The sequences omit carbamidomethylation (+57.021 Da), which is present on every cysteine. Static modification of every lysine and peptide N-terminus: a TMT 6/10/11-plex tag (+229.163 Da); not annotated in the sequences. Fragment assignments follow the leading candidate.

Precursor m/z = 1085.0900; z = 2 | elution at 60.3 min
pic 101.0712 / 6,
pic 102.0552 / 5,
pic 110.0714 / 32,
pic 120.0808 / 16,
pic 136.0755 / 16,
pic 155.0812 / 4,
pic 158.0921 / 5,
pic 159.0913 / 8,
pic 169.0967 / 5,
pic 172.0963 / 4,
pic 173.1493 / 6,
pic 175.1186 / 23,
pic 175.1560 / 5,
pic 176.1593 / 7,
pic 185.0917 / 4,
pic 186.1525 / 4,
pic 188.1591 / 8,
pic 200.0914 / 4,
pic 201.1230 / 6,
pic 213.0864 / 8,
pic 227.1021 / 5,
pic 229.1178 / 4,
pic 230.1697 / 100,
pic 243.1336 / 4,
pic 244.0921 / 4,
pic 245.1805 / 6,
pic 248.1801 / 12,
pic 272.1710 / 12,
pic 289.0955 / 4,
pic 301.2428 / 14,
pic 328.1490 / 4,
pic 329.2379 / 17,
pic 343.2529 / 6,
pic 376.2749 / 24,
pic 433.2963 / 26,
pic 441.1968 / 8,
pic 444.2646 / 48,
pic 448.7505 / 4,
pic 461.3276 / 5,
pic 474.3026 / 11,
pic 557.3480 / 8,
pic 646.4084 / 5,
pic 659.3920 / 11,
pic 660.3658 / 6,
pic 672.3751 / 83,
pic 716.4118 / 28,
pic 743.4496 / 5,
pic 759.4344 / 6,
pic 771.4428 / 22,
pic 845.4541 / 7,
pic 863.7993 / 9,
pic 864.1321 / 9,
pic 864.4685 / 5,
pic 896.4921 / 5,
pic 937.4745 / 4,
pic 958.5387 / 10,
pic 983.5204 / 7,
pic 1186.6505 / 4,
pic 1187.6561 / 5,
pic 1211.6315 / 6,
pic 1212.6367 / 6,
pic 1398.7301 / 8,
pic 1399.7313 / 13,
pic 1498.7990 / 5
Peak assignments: 102.0552 -> imm. E | 155.0812 -> int. GP | 185.0917 -> int. PD-CO | 201.1230 -> int. DI-CO | 213.0864 -> int. PD | 227.1021 -> int. PE | 229.1178 -> int. DI | 230.1697 -> cleaved tag | 243.1336 -> int. IE | 301.2428 -> a(1) | 329.2379 -> b(1) | 376.2749 -> y(1) | 433.2963 -> y(2) | 441.1968 -> int. PDLD | 444.2646 -> b(2) | 557.3480 -> b(3) | 659.3920 -> y(4) | 672.3751 -> b(4) | 716.4118 -> y(5) | 743.4496 -> a(5) | 771.4428 -> b(5) | 845.4541 -> y(6) | 958.5387 -> y(7) | 983.5204 -> b(7) | 1186.6505 -> y(9) | 1187.6561 -> y(9) iso1 | 1211.6315 -> b(9) | 1212.6367 -> b(9) iso1 | 1398.7301 -> y(11) | 1399.7313 -> y(11) iso1
Putative peptide: VDIDVPDLDIEGPEGK (very strong, 99%)
Modifications: only the fixed ones; Chemical formula: C90[13C]8H159N19[15N]2O33; Calculated mass: 2168.1618 Da; Intensity explained: 65%; Cleavages seen: 12 of 15; Source protein: AHNAK nucleoprotein (Ahnak, E9Q616); Residues: 1860-1875; Protein's organism: Mus musculus; Measured neutral mass: 2168.165 Da; Residues the ladder does not order: P6-D7, L8-D9, P13-E14

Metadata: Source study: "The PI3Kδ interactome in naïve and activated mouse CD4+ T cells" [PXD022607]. This one is from Mus musculus. Sample conditions: material: CD4+ T cell blasts; extract: streptavidin affinity purification; mixed: p110δ-AviTag vs control pull-down, unstimulated vs TCR-stimulated. Proteolysis was carried out with trypsin. Data were collected with HCD fragmentation on Q Exactive Plus.